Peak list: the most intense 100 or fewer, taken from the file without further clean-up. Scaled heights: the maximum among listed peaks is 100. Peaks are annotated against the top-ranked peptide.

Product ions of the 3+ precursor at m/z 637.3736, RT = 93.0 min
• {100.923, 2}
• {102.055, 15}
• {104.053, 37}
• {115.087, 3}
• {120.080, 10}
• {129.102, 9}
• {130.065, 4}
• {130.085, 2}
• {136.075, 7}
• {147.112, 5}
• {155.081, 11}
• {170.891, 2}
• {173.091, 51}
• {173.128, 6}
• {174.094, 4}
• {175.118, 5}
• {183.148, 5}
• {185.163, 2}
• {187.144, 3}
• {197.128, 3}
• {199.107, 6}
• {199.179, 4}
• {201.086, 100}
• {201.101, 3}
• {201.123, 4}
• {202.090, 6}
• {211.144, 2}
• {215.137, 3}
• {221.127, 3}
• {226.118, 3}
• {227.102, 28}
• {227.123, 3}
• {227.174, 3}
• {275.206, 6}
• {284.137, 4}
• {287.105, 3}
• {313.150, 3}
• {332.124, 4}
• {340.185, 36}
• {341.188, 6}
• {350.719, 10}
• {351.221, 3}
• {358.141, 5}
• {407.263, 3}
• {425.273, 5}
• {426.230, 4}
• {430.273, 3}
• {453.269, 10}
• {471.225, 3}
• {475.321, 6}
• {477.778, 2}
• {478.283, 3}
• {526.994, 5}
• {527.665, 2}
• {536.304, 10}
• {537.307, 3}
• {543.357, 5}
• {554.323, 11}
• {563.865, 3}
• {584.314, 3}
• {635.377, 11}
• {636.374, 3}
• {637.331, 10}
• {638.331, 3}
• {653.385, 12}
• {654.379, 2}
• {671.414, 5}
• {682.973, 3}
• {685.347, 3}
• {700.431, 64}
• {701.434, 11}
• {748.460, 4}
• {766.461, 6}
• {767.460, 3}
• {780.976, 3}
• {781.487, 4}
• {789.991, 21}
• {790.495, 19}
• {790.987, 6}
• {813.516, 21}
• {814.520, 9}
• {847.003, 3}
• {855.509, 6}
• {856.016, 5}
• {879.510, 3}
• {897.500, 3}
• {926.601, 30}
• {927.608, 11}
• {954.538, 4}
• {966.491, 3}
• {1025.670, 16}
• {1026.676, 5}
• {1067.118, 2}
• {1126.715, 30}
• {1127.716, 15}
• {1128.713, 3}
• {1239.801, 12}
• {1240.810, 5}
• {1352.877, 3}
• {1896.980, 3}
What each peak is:
- y1, 147.11
- y2, 275.21
- y4, 475.32
- y6, 700.43
- y6++, 350.72
- y7, 813.52
- y7++, 407.26
- y8, 926.60
- y9, 1025.67
- y10, 1126.72
- y10++, 563.87
- y11, 1239.80
- y12, 1352.88
- y14++, 789.99
- y14+++, 526.99
- y15++, 855.51
- b2, 201.09
- b3, 332.12
- y1-H2O, 129.10
- y1-NH3, 130.09
- y14-H2O++, 780.98
- y14-NH3++, 781.49
- y15-NH3++, 847.00
- b9-H2O, 966.49
- a2, 173.09
- int(TV-CO), 173.13
- int(LP-CO), 183.15
- int(LT-CO), 187.14
- int(LT-H2O), 197.13
- int(PE-CO), 199.11
- int(LL-CO), 199.18
- int(TV), 201.12
- int(LP), 211.14
- int(LT), 215.14
- int(PQ), 226.12
- int(PE), 227.10
- int(LL), 227.17
- int(PQS), 313.15
- int(PEL), 340.19
- int(EMP), 358.14
- int(LPQS), 426.23
- int(PELL), 453.27
- int(MPEL), 471.23
- int(PQSLK), 554.32
- int(PELLTV), 653.39
- Imm-E, 102.06
- Imm-M, 104.05
- a2 isotope, 174.09
- b2 isotope, 202.09
- int(PEL) isotope, 341.19
- y6++ isotope, 351.22
- y6 isotope, 701.43
- y14++ isotope, 790.50
- y7 isotope, 814.52
- y15++ isotope, 856.02
- y8 isotope, 927.61
- y9 isotope, 1026.68
- y10 isotope, 1127.72
- y10 2nd isotope, 1128.71
- y11 isotope, 1240.81
Best match: AEMPELLTVILPQSLKK
Reliability: 0.99
Formula: C87H152N20O25S
Error: +1.6 ppm
Bond coverage: 12 of 16
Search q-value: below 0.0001
Measured neutral mass: 1909.099 Da

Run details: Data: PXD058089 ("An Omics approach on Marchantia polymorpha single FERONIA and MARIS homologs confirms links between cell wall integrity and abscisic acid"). Species: Marchantia polymorpha. Recorded for this sample: run type: fraction series; material: thallus with rhizoids; pooled conditions: Tak-1, Tak-2, Mpfer-1, Mpmri-1; extract: strong cation exchange fractionation; fraction: SCX fraction 8. For digestion, trypsin was used. Recorded with HCD fragmentation (instrument: Q Exactive Plus).